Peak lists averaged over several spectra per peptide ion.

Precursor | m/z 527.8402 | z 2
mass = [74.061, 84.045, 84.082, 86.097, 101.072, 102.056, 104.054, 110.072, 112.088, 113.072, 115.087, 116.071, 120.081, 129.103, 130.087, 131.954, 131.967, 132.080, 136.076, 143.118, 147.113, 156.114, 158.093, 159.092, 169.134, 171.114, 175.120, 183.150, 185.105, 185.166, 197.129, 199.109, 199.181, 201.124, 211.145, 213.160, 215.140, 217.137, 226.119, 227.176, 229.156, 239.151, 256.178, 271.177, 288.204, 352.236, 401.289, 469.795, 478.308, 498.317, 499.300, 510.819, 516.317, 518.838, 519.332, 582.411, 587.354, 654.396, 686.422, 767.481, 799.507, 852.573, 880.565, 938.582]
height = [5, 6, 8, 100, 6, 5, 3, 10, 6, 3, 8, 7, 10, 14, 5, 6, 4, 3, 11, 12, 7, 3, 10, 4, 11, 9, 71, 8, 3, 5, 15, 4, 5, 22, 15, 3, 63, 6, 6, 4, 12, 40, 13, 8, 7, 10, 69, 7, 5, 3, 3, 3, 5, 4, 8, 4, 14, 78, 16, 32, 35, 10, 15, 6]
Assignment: VRLVADLIR
Certainty: 99%
Other possibilities: none
Chemical formula: C47H87N15O12 | Theoretical neutral mass: 1053.6659 Da | Explained intensity: 67% | Bond coverage: 8 of 8 | Protein's organism: Escherichia coli | Residues whose order the peaks leave open: none
Peak annotations:
ion	m/z
imm L/I	86.097
b(6)	654.396
y(1)	175.120
y(3)	401.289
b(2)-NH3	239.151
y(7)	799.507
b(7)	767.481
y(6)	686.422
b(8)	880.565
y(5)	587.354
b(2)	256.178
internal-VA-CO	143.118
y(1)-NH3	158.093
b(3)-NH3	352.236
a(8)	852.573
internal-VA	171.114
y(2)-NH3	271.177
precursor-NH3(2+)	519.332
y(8)-NH3(2+)	469.795
y(2)	288.204
imm R-NH3	112.088
y(8)-NH3	938.582
y(8)(2+)	478.308
y(4)	516.317
internal-LV-CO	185.166
internal-LI-CO	199.181
internal-LI	227.176
precursor-H2O(2+)	518.838
internal-LV	213.160

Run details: Sample: Escherichia coli. Precursor fragmentation: HCD.